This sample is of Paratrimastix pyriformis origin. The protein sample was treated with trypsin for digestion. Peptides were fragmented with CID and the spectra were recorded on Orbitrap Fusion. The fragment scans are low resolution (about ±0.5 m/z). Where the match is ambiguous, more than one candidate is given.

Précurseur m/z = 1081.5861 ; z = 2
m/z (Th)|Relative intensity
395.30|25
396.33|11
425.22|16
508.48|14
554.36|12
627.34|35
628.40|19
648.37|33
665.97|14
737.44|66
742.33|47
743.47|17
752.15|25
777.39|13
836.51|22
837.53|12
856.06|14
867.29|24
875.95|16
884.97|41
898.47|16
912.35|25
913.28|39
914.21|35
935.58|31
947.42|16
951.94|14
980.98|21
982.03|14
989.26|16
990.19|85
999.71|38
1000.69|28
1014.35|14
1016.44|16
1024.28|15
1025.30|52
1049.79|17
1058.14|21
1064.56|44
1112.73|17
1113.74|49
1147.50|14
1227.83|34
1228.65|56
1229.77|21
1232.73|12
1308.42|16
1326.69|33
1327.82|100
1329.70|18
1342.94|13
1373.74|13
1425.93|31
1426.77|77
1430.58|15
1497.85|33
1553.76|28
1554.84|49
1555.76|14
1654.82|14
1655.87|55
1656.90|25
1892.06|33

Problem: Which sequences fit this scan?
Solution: [+42.0106]-AAPLLTGAVVDLSGLDAFHPR (prob. 99%)

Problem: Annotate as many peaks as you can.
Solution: 627.34 = y5; 742.33 = y6 +D; 912.35 = y8 +GL; 999.71 = y9 +S; 1112.73 = y10 +L; 1227.83 = y11 +D; 1326.69 = y12 +V; 1425.93 = y13 +V; 1553.76 = y15 +GA; 777.39 = y15++; 1654.82 = y16 +T; 884.97 = y17++ +L; 1025.30 = y20++ +APL; 395.30 = b4; 508.48 = b5 +L; 737.44 = b8 +TGA; 836.51 = b9 +V; 935.58 = b10 +V; 648.37 = b7-H2O; 1232.73 = b13-H2O; 743.47 = y6 isotope; 837.53 = b9 isotope; 1000.69 = y9 isotope

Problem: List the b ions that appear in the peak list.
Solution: b4, b5, b8, b9 and b10.